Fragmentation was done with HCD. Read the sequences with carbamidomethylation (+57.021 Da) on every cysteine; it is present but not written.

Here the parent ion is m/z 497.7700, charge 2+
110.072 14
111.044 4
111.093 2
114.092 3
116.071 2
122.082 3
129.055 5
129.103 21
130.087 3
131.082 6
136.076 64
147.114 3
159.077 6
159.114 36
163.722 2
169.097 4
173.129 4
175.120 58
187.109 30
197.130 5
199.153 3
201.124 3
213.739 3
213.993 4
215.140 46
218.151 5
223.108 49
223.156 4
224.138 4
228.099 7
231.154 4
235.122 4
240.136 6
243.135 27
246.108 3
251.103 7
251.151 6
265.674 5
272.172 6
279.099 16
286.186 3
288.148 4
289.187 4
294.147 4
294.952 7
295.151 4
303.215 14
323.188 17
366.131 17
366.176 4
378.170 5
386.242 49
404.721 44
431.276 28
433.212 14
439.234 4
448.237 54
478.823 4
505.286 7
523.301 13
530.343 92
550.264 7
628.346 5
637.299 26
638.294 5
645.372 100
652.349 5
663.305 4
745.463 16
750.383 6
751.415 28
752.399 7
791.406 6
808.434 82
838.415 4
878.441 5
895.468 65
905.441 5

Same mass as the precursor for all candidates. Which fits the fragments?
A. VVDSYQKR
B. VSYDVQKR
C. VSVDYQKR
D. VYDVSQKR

Answer: B (VSYDVQKR). Ion types: b and y; matched: 5 for A, 12 for B, 8 for C and 6 for D.

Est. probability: 99%
Peak identities:
* 645.372 = y5
* 530.343 = y4
* 808.434 = y6
* 895.468 = y7
* 136.076 = imm Y
* 175.120 = y1
* 448.237 = y7^2+
* 223.108 = internal SY-CO
* 404.721 = y6^2+
* 159.114 = a2
* 187.109 = b2
* 431.276 = y3
* 323.188 = y5^2+
* 366.131 = internal SYD
* 279.099 = internal YD
* 303.215 = y2
* 251.103 = internal SY
* 791.406 = y6-NH3
* 628.346 = y5-NH3
* 378.170 = internal YDV
* 878.441 = y7-NH3
* 265.674 = y4^2+
* 439.234 = y7-H2O^2+
* 169.097 = b2-H2O
* 286.186 = y2-NH3